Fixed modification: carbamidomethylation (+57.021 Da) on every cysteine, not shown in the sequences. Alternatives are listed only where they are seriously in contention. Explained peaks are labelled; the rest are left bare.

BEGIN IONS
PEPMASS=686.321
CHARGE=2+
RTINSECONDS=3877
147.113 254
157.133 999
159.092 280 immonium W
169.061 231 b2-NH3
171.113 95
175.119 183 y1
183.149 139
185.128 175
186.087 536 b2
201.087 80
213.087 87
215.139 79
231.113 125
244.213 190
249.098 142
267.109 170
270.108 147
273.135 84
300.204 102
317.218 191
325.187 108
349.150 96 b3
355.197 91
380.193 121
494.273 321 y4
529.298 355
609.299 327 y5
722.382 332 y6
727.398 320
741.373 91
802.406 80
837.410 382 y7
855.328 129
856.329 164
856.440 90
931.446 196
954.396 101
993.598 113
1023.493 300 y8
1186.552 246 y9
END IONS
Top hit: GQYWDLN[+0.9840]GYVR, confident, 99%
Mods: deamidation on N7
Theoretical neutral mass: 1370.6255 Da
Intensity explained: 39%
Bond coverage: 7 of 10
Species: Entamoeba histolytica
Order not fixed by the main ion series: G1-Q2, G8-V10

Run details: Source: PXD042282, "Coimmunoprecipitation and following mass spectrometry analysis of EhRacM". The analysed material came from Entamoeba histolytica HM-1:IMSS. DSP crosslinking, anti-HA agarose immunoprecipitation, HA-peptide elution; SP3 cleanup, reduction/alkylation, on-bead trypsin digestion; nanoLC C18 reverse-phase, Orbitrap Fusion Lumos DDA with HCD; Mascot/Scaffold search. The sample: strain: HM-1:IMSS; material: trophozoites; genotype: HA-EhRacM overexpression; treatment: DSP crosslinking; medium: BIS medium; extract: anti-HA co-immunoprecipitation eluate. Protease: trypsin. Instrument of acquisition: Orbitrap Fusion Lumos.